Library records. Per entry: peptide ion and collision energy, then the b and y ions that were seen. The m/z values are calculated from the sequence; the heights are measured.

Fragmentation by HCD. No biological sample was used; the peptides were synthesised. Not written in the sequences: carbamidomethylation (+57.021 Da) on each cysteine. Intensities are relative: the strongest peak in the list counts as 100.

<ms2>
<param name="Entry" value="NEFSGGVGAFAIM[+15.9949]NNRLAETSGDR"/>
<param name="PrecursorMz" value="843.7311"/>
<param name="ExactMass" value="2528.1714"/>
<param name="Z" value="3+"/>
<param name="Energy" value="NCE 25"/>
<MZ>175.119 244.093 391.161 478.193 535.247 592.236 690.320 691.305 746.862 782.381 855.915 891.434 919.944 933.452 969.479 997.973 997.989 1026.500 1070.016 1143.550</MZ>
<height>8.1 61.4 38.8 12.2 5.2 5.3 7.4 9.2 5.0 10.5 19.7 12.3 100.0 5.0 16.5 21.6 21.6 58.8 81.7 53.9</height>
<ann>"y1" "b2" "b3" "b4" "y5" "b6" "y12++" "b7" "y13++" "y14++" "y15++" "y16++" "y17++" "b18++" "y18++" "b19++" "y19++" "y20++" "y21++" "y22++"</ann>
</ms2>

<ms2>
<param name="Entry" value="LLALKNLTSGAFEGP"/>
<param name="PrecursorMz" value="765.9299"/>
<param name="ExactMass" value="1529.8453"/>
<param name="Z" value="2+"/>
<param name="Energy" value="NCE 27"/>
<MZ>116.071 173.092 227.175 298.213 302.135 411.297 449.203 506.314 520.240 539.392 541.832 577.262 615.366 617.327 652.846 653.434 664.294 679.888 708.398 765.341 867.566 878.425 954.598 992.468 1011.620 1082.657 1120.563 1229.725 1233.647 1304.684 1358.768 1415.789</MZ>
<height>44.5 100.0 24.4 23.1 17.0 7.6 13.9 5.4 1.6 2.8 17.7 3.4 6.4 0.8 1.8 4.4 8.6 7.0 5.7 5.5 11.8 1.1 6.3 1.9 4.6 34.6 6.4 18.0 4.2 7.8 24.3 8.6</height>
<ann>"y1" "y2" "b2" "b3" "y3" "b4" "y4" "b10++" "y5" "b5" "b11++" "y6" "b12++" "y12++" "y13++" "b6" "y7" "b13++" "b14++" "y8" "b8" "y9" "b9" "y10" "b10" "b11" "y11" "b12" "y12" "y13" "b13" "b14"</ann>
</ms2>

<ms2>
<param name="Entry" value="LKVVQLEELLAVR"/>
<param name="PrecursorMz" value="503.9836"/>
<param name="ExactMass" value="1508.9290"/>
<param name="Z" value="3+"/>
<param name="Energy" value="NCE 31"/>
<MZ>175.119 229.658 242.186 274.187 284.694 286.200 341.255 345.224 405.758 440.323 458.309 470.279 568.382 571.393 681.466 698.930 700.435 810.508 829.478 939.551 942.562 1052.635</MZ>
<height>17.7 8.2 10.9 19.9 5.1 3.1 4.4 90.2 2.2 3.9 100.0 5.6 19.3 44.5 15.3 3.9 60.1 12.3 23.1 29.3 6.9 11.3</height>
<ann>"y1" "y4++" "b2" "y2" "b5++" "y5++" "b3" "y3" "b7++" "b4" "y4" "b8++" "b5" "y5" "b6" "y12++" "y6" "b7" "y7" "b8" "y8" "b9"</ann>
</ms2>

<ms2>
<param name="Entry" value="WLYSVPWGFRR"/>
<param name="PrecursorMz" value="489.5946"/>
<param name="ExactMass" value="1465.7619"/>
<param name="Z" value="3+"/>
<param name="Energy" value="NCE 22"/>
<MZ>175.119 300.171 409.725 459.259 463.234 502.775 584.307 640.849 818.442</MZ>
<height>0.5 11.6 3.7 1.8 1.1 16.8 100.0 23.5 0.4</height>
<ann>"y1" "b2" "y6++" "y7++" "b3" "y8++" "y9++" "y10++" "y6"</ann>
</ms2>

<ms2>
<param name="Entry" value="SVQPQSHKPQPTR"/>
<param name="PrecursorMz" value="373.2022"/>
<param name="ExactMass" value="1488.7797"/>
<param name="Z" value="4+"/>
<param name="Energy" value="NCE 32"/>
<MZ>175.119 187.108 276.167 299.669 315.166 363.716 373.219 392.548 432.246 475.762 501.278 539.791 588.318 598.331 726.426 863.485 950.517</MZ>
<height>14.3 11.5 2.6 19.6 2.3 13.0 58.3 11.1 6.0 11.2 7.5 3.9 8.2 100.0 11.1 1.4 1.7</height>
<ann>"y1" "b2" "y2" "y5++" "b3" "y6++" "y3" "y10+++" "y7++" "y8++" "y4" "y9++" "y10++" "y5" "y6" "y7" "y8"</ann>
</ms2>

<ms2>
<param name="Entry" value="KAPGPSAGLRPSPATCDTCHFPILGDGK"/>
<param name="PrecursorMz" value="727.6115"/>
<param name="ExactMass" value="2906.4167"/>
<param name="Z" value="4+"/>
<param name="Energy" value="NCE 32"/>
<MZ>147.113 200.139 204.134 319.161 350.205 376.183 489.267 492.269 602.351 622.808 687.991 694.886 699.404 710.335 737.014 767.037 769.365 790.716 819.727 832.415 846.472 852.077 871.085 903.435 962.954 983.531 986.948 1143.562</MZ>
<height>28.4 22.1 86.1 25.5 7.3 49.8 33.1 8.5 6.7 11.7 16.1 5.5 100.0 9.8 7.6 8.4 17.1 7.2 6.1 6.1 30.6 23.6 37.0 65.2 13.7 8.8 8.3 8.8</height>
<ann>"y1" "b2" "y2" "y3" "y7++" "y4" "y5" "y9++" "y6" "y11++" "b20+++" "b15++" "y7" "y19+++" "b21+++" "y21+++" "b22+++" "y22+++" "y23+++" "b17++" "y8" "y24+++" "y25+++" "y26+++" "b19++" "y9" "y18++" "y10"</ann>
</ms2>